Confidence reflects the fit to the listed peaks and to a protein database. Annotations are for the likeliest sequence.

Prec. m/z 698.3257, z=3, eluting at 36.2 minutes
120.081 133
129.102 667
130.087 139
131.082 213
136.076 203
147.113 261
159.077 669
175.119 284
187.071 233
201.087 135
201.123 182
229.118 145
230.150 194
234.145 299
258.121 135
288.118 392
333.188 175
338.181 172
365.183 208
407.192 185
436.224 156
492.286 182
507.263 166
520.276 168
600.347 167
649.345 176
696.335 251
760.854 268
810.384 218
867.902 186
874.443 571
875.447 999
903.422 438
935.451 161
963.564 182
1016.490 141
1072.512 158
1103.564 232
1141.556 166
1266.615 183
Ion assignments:
147.113  y1
234.145  y2
365.183  y3
436.224  y4
507.263  y5
935.451  y9
1072.512  y10
696.335  y13++
760.854  y14++
810.384  y15++
867.902  y16++
903.422  y17++
159.077  b2
288.118  b3
129.102  y1-H2O
130.087  y1-NH3
131.082  a2
187.071  internal GE
201.087  internal EA
201.123  internal VE-CO
229.118  internal VE
120.081  Imm-F
Match: TGEADVEFATHEEAVAAMSK - confident, 99%
Bond coverage: 13 of 19
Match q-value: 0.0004
Taxon: Homo sapiens
Precursor neutral mass: 2091.955 Da
Residues whose order the peaks leave open: T1-G2, F8-T10, E12-V15

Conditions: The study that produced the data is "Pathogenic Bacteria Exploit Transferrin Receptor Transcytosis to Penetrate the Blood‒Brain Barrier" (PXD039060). The sample was obtained from Homo sapiens. Recorded for this sample: strain: HBMEC (human brain microvascular endothelial cells). Digestion enzyme: trypsin. Spectra from Q Exactive HF, fragmentation method HCD.